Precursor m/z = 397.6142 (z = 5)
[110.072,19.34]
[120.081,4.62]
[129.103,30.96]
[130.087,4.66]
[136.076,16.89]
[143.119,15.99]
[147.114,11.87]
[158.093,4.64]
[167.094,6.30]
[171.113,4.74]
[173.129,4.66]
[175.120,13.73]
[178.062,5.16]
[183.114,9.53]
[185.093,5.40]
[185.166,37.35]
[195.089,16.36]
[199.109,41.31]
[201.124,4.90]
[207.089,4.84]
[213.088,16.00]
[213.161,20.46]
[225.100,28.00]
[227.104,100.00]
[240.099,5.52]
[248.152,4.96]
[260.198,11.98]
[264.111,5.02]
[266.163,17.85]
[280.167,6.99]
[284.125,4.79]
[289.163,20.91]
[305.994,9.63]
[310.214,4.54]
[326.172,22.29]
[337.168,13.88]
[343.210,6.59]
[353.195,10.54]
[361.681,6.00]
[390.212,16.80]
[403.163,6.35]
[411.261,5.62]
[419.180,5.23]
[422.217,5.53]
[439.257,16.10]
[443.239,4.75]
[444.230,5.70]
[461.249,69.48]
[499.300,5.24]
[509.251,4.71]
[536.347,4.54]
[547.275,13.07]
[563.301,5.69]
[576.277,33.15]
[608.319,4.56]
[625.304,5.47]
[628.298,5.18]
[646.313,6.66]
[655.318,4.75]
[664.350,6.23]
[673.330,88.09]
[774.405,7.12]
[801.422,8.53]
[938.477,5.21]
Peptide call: VLPEVGGIGHSHKPDATGGR, probability 99%
Formula: C85H138N28O27
Monoisotopic mass: 1983.0286 Da
Error: +3.0 ppm
Explained intensity: 74%
Source protein: Zinc transporter ZIP9 (SLC39A9, Q9NUM3)
Observed mass: 1983.035 Da
Order taken from the database: V1-L2, V5-S11
Interpreted peaks:
- 110.072: imm. H
- 143.119: int. GI-CO
- 158.093: y1-NH3
- 167.094: int. GH-CO
- 171.113: int. GI
- 175.120: y1
- 185.093: int. PD-CO
- 185.166: a2
- 195.089: int. GH
- 199.109: int. PE-CO
- 207.089: int. HS-H2O
- 213.088: int. PD
- 213.161: b2
- 225.100: int. HS
- 227.104: int. PE
- 266.163: int. HK
- 284.125: int. PDA
- 289.163: y3
- 310.214: b3
- 326.172: int. PEV
- 337.168: y7 2+
- 353.195: int. SHK
- 390.212: y4
- 411.261: a4
- 419.180: int. GHSH
- 439.257: b4
- 443.239: y5-H2O
- 461.249: y5
- 576.277: y6
- 655.318: y7-H2O
- 673.330: y7
- 801.422: y8
- 938.477: y9

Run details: The specimen is from Homo sapiens. Fragmentation technique: HCD.